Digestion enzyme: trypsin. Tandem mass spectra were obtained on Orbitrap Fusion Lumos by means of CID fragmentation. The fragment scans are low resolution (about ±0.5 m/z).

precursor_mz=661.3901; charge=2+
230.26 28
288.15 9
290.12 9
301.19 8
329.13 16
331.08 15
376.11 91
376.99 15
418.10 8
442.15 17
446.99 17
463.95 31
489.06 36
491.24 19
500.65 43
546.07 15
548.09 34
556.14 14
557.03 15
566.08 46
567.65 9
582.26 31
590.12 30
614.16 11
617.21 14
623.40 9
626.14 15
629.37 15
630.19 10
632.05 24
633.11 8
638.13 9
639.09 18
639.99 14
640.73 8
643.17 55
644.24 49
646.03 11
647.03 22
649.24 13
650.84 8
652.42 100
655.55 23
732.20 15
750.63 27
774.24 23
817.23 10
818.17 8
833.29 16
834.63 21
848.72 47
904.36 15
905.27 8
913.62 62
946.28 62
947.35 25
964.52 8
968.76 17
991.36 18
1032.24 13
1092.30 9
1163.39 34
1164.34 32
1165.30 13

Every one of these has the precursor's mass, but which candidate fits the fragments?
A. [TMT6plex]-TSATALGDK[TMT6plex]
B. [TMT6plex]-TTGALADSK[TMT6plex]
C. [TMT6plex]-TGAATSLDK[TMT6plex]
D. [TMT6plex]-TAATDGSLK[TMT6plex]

Answer: A
The number of matched b and y ions is 13 for A, 7 for B, 5 for C and 7 for D.

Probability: 99%
Interpreted peaks:
652.42: prec-H2O^2+
376.11: y1
946.28: b8
643.17: b5-H2O
489.06: b3
548.09: y3
590.12: b4
947.35: b8 isotope
774.24: b6
491.24: y2
991.36: y8
833.29: y6
331.08: b1 or y4^2+
376.99: y1 isotope
904.36: y7
732.20: y5
418.10: b2
905.27: y7 isotope